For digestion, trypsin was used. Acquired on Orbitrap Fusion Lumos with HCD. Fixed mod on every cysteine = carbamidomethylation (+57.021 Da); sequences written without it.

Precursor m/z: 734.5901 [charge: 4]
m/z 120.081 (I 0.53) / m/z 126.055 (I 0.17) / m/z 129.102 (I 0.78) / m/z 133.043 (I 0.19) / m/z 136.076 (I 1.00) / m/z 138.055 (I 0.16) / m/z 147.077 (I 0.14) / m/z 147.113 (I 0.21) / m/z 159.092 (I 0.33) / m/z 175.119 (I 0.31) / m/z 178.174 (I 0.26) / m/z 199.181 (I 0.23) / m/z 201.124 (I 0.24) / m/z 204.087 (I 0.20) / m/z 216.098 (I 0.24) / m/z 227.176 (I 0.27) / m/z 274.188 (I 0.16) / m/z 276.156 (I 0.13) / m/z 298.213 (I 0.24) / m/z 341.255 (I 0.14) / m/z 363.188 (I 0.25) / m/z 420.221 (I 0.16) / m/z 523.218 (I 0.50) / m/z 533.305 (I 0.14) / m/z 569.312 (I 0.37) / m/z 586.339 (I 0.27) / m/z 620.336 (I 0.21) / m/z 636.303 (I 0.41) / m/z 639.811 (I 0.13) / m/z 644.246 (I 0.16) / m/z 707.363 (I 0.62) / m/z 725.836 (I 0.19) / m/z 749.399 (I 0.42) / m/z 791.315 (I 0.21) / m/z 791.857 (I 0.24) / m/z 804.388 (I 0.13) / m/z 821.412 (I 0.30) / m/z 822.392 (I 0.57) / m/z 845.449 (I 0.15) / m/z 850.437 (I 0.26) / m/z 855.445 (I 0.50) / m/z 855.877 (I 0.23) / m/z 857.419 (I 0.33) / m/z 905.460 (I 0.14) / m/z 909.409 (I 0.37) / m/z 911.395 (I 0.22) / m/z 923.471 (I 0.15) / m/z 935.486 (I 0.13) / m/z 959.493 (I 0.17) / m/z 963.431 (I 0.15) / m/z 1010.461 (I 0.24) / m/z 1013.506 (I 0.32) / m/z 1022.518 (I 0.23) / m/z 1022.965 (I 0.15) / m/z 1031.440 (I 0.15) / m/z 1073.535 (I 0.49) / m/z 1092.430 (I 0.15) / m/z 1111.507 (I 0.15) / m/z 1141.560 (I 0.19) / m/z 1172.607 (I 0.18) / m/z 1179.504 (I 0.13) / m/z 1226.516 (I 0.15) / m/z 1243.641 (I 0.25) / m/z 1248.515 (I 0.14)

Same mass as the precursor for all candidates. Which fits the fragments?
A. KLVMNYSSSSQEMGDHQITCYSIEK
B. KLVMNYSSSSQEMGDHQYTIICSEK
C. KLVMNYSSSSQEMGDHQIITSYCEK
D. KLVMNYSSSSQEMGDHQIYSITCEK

Best fit: B
b and y ions matched: 12 for A, 16 for B, 12 for C and 12 for D.

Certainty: 99%
Assignments: 129.102 [y1-H2O], 133.043 [imm. C(cam)], 136.076 [imm. Y], 147.113 [y1], 276.156 [y2], 341.255 [b3], 363.188 [y3], 523.218 [y4], 569.312 [b5-NH3], 586.339 [b5], 636.303 [y5], 639.811 [y10^2], 725.836 [y12^2], 749.399 [b6], 850.437 [y7], 855.877 [y14^2], 905.460 [b8-H2O], 911.395 [y15-NH3^2], 923.471 [b8], 963.431 [y16^2], 1013.506 [y8], 1141.560 [y9]